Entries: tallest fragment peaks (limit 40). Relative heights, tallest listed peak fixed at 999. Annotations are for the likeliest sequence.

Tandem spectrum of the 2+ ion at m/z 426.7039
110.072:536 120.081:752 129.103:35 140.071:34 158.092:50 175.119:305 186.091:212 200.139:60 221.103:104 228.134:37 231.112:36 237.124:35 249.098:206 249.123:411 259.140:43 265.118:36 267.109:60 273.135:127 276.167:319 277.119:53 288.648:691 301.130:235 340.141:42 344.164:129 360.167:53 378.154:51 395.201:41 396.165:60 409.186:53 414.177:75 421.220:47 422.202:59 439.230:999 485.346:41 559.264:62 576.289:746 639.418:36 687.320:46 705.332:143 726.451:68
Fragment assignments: y1 (175.119), y2 (276.167), y3 (439.230), y4 (576.289), y4(2+) (288.648), y5 (705.332), b2 (277.119), b3 (414.177), y1-NH3 (158.092), y2-NH3 (259.140), y3-H2O (421.220), y3-NH3 (422.202), y4-NH3 (559.264), y5-H2O (687.320), y5-H2O(2+) (344.164), b3-H2O (396.165), a2 (249.123), internal YT-CO (237.124), internal EH-H2O (249.098), internal YT (265.118), internal EH (267.109), internal HY-CO (273.135), internal HY (301.130), imm. H (110.072), imm. F (120.081)
Rank 1: FEHYTR [near certain]
Error: +0.8 ppm
Intensity explained: 87%
Backbone bonds with an ion: 5 of 5
Order not fixed by the main ion series: none

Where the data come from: Biological source: Homo sapiens. For these spectra the fragmentation method was HCD.